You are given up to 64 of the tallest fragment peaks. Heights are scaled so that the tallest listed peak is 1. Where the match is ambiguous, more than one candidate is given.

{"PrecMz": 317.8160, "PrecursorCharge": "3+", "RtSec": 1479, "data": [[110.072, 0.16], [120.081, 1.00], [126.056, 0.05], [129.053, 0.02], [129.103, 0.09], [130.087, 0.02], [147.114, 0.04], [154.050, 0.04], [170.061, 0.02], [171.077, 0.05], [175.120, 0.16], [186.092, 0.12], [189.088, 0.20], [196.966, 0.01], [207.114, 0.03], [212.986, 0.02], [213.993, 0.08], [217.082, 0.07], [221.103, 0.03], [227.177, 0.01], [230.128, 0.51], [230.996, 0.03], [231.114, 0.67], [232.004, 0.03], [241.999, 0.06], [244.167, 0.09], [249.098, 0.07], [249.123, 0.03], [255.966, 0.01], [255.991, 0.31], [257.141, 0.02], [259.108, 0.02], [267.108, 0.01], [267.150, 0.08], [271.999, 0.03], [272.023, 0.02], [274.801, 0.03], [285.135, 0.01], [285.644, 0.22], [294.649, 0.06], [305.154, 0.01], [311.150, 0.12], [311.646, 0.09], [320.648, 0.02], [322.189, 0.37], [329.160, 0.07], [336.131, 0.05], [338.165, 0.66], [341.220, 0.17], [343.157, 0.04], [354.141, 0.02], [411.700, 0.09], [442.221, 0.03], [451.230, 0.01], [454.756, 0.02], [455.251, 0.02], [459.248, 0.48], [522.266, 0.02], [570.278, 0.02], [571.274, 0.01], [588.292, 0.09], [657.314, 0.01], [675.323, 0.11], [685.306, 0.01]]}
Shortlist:
* EFSEHFR	0.99
Mods: none | Molecular formula: C43H58N12O13 | Monoisotopic mass: 950.4246 Da | Precursor error: +1.6 ppm | Intensity explained: 65% | Bonds covered: 6 of 6 | Source protein: Endothelin-converting enzyme 1 (ECE1, P42892) | Species: Homo sapiens | Neutral mass: 950.426 Da
Peak identities: 120.08 imm F | 338.17 y5++ | 230.13 y3++ | 459.25 y3 | 322.19 y2 | 285.64 y4-H2O++ | 189.09 SE-CO internal | 175.12 y1 | 110.07 imm H | 675.32 y5 | 588.29 y4 | 411.70 y6++ | 329.16 y5-H2O++ | 217.08 SE internal | 249.10 EH-H2O internal | 294.65 y4++ | 336.13 SEH-H2O internal | 442.22 y3-NH3 | 274.80 y6+++ | 249.12 a2 | 570.28 y4-H2O | 259.11 b2-H2O | 354.14 SEH internal | 257.14 HF-CO internal | 285.14 HF internal | 267.11 EH internal | 657.31 y5-H2O

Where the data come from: The sample was obtained from Homo sapiens. Digest: trypsin. Peptide fragmentation: HCD.